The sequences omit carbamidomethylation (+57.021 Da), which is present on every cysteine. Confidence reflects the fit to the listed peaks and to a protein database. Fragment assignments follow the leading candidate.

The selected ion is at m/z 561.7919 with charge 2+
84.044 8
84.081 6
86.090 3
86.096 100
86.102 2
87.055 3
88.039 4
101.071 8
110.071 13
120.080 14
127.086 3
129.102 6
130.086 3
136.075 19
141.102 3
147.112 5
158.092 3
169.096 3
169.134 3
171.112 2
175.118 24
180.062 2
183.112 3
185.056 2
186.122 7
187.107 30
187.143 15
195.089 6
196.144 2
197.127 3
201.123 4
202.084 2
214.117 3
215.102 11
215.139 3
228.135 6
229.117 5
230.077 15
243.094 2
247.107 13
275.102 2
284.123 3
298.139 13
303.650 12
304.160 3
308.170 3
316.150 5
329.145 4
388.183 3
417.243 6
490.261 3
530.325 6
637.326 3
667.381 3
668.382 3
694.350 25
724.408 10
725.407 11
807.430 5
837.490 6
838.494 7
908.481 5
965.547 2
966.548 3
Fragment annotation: immonium L/I at 86.096; a1 at 88.039; immonium F at 120.080; y1-NH3 at 158.092; int IG at 171.112; y1 at 175.118; int VT-H2O at 183.112; a2 at 187.107; int TI-CO at 187.143; int TI-H2O at 197.127; int VT at 201.123; b2 at 215.102; int TI at 215.139; int LD at 229.117; b3-H2O at 298.139; b3 at 316.150; y4 at 490.261; y5 at 637.326; y6 at 694.350; y7 at 807.430; y8 at 908.481
ID: DVTIGFSLDR
Certainty: near certain
Next best: none
Mods: none
Formula: C49H79N13O17
Theoretical neutral mass: 1121.5717 Da
Error: -2.2 ppm
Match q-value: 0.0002
Organism: Homo sapiens
Observed mass: 1121.569 Da
Residues the ladder does not order: D1-V2, S7-D9

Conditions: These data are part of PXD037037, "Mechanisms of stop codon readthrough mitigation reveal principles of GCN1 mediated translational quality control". The study covers Caenorhabditis elegans and Homo sapiens. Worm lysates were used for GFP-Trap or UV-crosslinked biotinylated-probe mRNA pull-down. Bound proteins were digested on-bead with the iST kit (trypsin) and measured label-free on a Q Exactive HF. enzyme=trypsin. Mass spectrometer: Q Exactive HF. Fragmentation method: HCD.